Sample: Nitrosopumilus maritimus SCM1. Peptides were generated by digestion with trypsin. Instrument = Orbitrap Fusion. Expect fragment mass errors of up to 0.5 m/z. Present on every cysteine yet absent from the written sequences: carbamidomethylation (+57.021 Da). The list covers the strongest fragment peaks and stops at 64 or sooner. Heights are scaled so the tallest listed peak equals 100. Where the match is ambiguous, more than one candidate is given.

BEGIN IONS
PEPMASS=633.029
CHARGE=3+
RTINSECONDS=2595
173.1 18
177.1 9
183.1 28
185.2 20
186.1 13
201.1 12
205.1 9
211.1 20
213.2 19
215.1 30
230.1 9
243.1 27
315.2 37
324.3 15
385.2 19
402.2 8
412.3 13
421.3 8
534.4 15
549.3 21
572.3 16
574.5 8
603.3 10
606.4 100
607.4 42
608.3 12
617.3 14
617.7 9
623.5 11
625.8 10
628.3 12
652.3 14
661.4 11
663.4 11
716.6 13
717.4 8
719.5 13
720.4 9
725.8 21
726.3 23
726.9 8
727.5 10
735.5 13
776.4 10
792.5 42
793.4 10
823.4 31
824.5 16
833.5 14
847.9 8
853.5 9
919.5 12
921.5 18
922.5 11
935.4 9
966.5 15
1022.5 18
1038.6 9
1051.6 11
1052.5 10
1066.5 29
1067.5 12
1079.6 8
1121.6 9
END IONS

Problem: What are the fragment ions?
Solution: 315.2 = y3; 572.3 = y6; 792.5 = y8; 921.5 = y9; 1022.5 = y10; 1121.6 = y11; 243.1 = b2; 776.4 = b7; 201.1 = y2-NH3; 215.1 = a2; 663.4 = b6 or b12(2+); 735.5 = y7 or b14(2+); 793.4 = y8 13C; 922.5 = y9 13C

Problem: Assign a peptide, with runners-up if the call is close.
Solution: LEPIPIIVTEGYGSIPAK (very strong)

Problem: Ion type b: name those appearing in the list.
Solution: b2 and b7.

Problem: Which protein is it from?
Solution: Leucine--tRNA ligase (leuS, A9A564), residues 336 to 353.

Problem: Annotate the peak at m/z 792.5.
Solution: What appears at m/z 792.5 is y8, namely the last 8 residues (GYGSIPAK), charge 1+.